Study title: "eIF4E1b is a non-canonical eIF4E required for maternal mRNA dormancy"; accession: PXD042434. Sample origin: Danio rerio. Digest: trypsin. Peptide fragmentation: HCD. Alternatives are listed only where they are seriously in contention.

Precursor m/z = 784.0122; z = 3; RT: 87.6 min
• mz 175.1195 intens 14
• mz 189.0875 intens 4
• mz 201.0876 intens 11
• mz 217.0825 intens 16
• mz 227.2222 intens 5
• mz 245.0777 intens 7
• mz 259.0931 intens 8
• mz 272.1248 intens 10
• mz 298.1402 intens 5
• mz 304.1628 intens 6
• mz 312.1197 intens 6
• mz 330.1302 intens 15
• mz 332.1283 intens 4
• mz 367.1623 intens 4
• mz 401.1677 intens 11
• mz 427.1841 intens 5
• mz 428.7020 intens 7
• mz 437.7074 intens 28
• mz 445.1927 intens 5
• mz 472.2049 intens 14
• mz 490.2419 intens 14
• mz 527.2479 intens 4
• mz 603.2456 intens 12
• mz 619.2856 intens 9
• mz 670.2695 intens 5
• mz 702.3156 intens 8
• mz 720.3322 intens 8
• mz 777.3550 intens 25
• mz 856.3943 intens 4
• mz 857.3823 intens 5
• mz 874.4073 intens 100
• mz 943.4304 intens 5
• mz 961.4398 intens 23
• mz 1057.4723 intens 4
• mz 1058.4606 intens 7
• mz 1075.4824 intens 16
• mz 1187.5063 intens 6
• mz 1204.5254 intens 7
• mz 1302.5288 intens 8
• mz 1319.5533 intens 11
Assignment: AAEEAMVSELDENSPGTEWER (99%)
PTMs: none; Chemical formula: C97H148N26O40S; Theoretical neutral mass: 2349.0067 Da; Matched intensity: 94%; Backbone bonds with an ion: 16 of 20; Source protein: Clathrin light chain (clta, Q6P937); Species: Danio rerio; Residues the ladder does not order: A1-E3, S8-L10
Identified fragments:
• mz 175.1195 intens 14 "y1"
• mz 189.0875 intens 4 "internal-SE-CO"
• mz 201.0876 intens 11 "internal-AE"
• mz 217.0825 intens 16 "internal-SE"
• mz 227.2222 intens 5 "n/a"
• mz 245.0777 intens 7 "internal-DE"
• mz 259.0931 intens 8 "internal-EE"
• mz 272.1248 intens 10 "b3"
• mz 298.1402 intens 5 "n/a"
• mz 304.1628 intens 6 "y2"
• mz 312.1197 intens 6 "internal-AEE-H2O"
• mz 330.1302 intens 15 "internal-AEE"
• mz 332.1283 intens 4 "internal-EAM"
• mz 367.1623 intens 4 "n/a"
• mz 401.1677 intens 11 "b4"
• mz 427.1841 intens 5 "n/a"
• mz 428.7020 intens 7 "y7-H2O 2+"
• mz 437.7074 intens 28 "y7 2+"
• mz 445.1927 intens 5 "internal-SELD"
• mz 472.2049 intens 14 "b5"
• mz 490.2419 intens 14 "y3"
• mz 527.2479 intens 4 "n/a"
• mz 603.2456 intens 12 "b6"
• mz 619.2856 intens 9 "y4"
• mz 670.2695 intens 5 "n/a"
• mz 702.3156 intens 8 "b7"
• mz 720.3322 intens 8 "y5"
• mz 777.3550 intens 25 "y6"
• mz 856.3943 intens 4 "y7-H2O"
• mz 857.3823 intens 5 "y7-NH3"
• mz 874.4073 intens 100 "y7"
• mz 943.4304 intens 5 "y8-H2O"
• mz 961.4398 intens 23 "y8"
• mz 1057.4723 intens 4 "y9-H2O"
• mz 1058.4606 intens 7 "y9-NH3"
• mz 1075.4824 intens 16 "y9"
• mz 1187.5063 intens 6 "y10-NH3"
• mz 1204.5254 intens 7 "y10"
• mz 1302.5288 intens 8 "y11-NH3"
• mz 1319.5533 intens 11 "y11"